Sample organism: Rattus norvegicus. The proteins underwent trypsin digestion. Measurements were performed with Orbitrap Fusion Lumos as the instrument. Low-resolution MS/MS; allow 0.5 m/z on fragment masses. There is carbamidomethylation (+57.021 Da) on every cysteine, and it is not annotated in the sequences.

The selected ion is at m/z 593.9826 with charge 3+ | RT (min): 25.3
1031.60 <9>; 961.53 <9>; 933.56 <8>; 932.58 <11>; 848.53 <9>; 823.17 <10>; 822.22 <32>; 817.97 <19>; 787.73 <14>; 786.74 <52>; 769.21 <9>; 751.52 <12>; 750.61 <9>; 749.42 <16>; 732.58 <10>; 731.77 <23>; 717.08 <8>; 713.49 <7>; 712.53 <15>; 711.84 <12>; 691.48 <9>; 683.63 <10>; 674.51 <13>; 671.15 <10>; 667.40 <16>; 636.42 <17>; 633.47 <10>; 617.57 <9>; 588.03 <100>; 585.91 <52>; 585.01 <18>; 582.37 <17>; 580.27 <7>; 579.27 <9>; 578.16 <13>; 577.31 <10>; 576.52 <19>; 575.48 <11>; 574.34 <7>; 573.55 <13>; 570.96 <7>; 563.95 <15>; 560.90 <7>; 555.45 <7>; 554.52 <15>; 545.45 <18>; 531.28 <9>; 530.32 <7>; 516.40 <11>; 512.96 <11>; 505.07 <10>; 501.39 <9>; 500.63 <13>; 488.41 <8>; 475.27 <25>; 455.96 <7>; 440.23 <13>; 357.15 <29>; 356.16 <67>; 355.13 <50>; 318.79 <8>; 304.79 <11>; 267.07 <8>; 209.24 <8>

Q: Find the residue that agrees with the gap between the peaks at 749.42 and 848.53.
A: Difference 99.11, in line with valine (V) (residue mass 99.07).

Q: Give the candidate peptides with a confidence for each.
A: HAACPVLVGNKWVSNK [99%]

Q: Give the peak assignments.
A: 633.47 [y5], 932.58 [y8], 1031.60 [y9], 516.40 [y9²⁺], 671.15 [y12²⁺], 786.74 [y14²⁺], 822.22 [y15²⁺], 209.24 [b2], 440.23 [b4], 636.42 [b6], 318.79 [b6²⁺], 749.42 [b7], 848.53 [b8], 667.40 [b12²⁺], 717.08 [b13²⁺], 588.03 [parent-H2O³⁺], 750.61 [b7+i], 933.56 [y8+i]

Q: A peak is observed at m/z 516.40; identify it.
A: The ion y9²⁺ gives the peak at m/z 516.40; it corresponds to the last 9 residues (VGNKWVSNK), charge 2+.